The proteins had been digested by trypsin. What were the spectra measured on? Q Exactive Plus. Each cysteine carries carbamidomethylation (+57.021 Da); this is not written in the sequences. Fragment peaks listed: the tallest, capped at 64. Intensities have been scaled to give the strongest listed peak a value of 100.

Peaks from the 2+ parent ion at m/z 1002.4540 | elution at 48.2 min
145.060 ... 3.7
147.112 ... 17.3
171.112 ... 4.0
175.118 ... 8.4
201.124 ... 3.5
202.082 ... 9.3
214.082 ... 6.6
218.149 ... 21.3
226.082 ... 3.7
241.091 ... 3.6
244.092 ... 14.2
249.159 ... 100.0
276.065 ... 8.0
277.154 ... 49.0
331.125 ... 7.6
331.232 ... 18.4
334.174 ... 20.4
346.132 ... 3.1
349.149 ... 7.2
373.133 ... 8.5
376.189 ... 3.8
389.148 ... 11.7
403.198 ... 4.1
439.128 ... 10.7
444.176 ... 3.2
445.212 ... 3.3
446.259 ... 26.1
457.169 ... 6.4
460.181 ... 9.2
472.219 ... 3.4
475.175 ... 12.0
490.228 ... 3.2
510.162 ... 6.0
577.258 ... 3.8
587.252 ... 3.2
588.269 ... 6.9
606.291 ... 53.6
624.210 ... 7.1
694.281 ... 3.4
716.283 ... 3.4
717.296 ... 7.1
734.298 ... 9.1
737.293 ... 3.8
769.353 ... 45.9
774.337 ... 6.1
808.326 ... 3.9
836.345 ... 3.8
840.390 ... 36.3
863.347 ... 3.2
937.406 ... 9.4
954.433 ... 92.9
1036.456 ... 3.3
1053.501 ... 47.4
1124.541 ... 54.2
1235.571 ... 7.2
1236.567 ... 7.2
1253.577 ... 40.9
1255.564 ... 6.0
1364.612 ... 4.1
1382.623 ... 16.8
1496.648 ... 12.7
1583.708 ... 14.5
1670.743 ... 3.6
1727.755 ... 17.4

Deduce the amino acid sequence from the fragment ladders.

A precursor at m/z 1002.4540 with charge 2+ means a neutral mass of 2002.893 Da.

y series, C-terminal end first, starting from the mass of water plus a proton (19.018):
y1 147.112: +128.094 = K
y2 218.149: +71.037 = A
y3 331.232: +113.083 = L/I
y4 446.259: +115.027 = D
y5 606.291: +160.032 = C(+57.02)
y6 769.353: +163.062 = Y
y7 840.390: +71.037 = A
y8 954.433: +114.043 = N
y9 1053.501: +99.068 = V
y10 1124.541: +71.040 = A
y11 1253.577: +129.036 = E
y12 1382.623: +129.046 = E
y13 1496.648: +114.025 = N
Difference between MH+ and the last y ion: 507.25 = an unresolved gap

Start at 1.007 (a proton) and follow the b series from the N-terminus:
b2 277.154: +276.147 = a gap that fits L/I + Y (order open)
b3 334.174: +57.020 = G

Joining the ladders at b 334.174 and y 1496.648: 174.09 = an unresolved gap

The steps fix [276.147 Da]G[174.09 Da]NEEAVNAYCDLAK, where a mass stands for residues that they leave open. Mass does not tell L from I, so L stands for either.

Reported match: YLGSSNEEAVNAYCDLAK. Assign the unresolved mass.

Gap 276.147 -> YL (276.147)
Gap 174.09 -> SS (174.064)
Total: 2002.894 Da calculated, 2002.893 Da from the precursor.

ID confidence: 99%
Assignments: y1 147.112, y2 218.149, y3 331.232, y4 446.259, y5 606.291, y6 769.353, y7 840.390, y8 954.433, y9 1053.501, y10 1124.541, y11 1253.577, y12 1382.623, y13 1496.648, y14 1583.708, y15 1670.743, y16 1727.755, b2 277.154, b3 334.174, y2-NH3 201.124, y8-NH3 937.406, y11-NH3 1236.567, y12-H2O 1364.612, b4-H2O 403.198, b5-H2O 490.228, b7-NH3 734.298, b8-NH3 863.347, a2 249.159, GS internal 145.060, LG internal 171.112, SN internal 202.082, NE-H2O internal 226.082, NE internal 244.092, CD internal 276.065, SNE internal 331.125, NAY internal 349.149, NEE internal 373.133, CDL internal 389.148, YCD internal 439.128, AYCD internal 510.162